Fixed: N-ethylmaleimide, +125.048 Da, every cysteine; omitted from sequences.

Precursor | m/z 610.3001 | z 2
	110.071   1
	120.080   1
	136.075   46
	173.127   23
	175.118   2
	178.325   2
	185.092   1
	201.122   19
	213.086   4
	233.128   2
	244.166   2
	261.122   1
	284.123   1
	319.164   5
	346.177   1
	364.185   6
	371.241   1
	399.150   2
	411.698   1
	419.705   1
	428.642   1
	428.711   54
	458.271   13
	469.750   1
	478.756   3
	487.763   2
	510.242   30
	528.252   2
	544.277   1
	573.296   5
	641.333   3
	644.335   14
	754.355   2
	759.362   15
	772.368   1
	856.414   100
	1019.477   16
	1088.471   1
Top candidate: SLYPDADSPVR (prob. 99%)
Modifications: none
Elemental formula: C53H82N14O19
Theoretical neutral mass: 1218.5881 Da
Precursor mass error: -2.0 ppm
Intensity explained: 92%
Bonds covered: 8 of 10
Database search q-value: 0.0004
Neutral mass: 1218.586 Da
Annotation: 175.12 -> y1, 371.24 -> y3, 458.27 -> y4, 573.30 -> y5, 644.34 -> y6, 759.36 -> y7, 856.41 -> y8, 428.71 -> y8++, 1019.48 -> y9, 510.24 -> y9++, 201.12 -> b2, 364.19 -> b3, 419.71 -> y8-H2O++, 346.18 -> b3-H2O, 173.13 -> a2, 185.09 -> internal-SP, 213.09 -> internal-PD, 233.13 -> internal-YP-CO, 261.12 -> internal-YP, 284.12 -> internal-PDA, 399.15 -> internal-PDAD, 136.08 -> Y immonium

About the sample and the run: The study covers Yarrowia lipolytica and Rhodotorula toruloides. Recorded for this sample: strain: IFO0880; material: cells; method: label-free data-dependent acquisition, Orbitrap Fusion Lumos. The protease used was trypsin. How were the ions fragmented? By HCD.